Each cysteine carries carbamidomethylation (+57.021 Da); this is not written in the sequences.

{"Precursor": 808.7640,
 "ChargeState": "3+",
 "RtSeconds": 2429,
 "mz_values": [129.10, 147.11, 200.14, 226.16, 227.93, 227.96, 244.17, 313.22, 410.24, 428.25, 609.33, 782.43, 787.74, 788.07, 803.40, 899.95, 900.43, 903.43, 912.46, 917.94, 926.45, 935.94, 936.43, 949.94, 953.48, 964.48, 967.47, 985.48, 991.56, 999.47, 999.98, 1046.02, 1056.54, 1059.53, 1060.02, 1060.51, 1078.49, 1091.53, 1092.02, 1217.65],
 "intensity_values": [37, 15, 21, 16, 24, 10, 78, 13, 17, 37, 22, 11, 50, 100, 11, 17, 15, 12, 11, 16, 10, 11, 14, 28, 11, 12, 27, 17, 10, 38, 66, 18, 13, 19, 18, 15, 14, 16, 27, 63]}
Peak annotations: 200.14 (b2+), 313.22 (b3+), 428.25 (internal-ADKI), 609.33 (y10++), 899.95 (y17++), 964.48 (y18++), 991.56 (y8+), 999.98 (y19++), 1056.54 (y20++), 1217.65 (y10+)
Call: AKIIAEGAN(-17.03)GPTTPEADKIFLER
Posterior probability: 35%

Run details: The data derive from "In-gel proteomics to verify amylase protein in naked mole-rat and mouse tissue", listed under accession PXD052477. Species in the dataset: Mus musculus and Heterocephalus glaber. Conditions of this sample: extract: in-gel tryptic digest. Digested with trypsin. Instrument and fragmentation method: Orbitrap Exploris 480, HCD.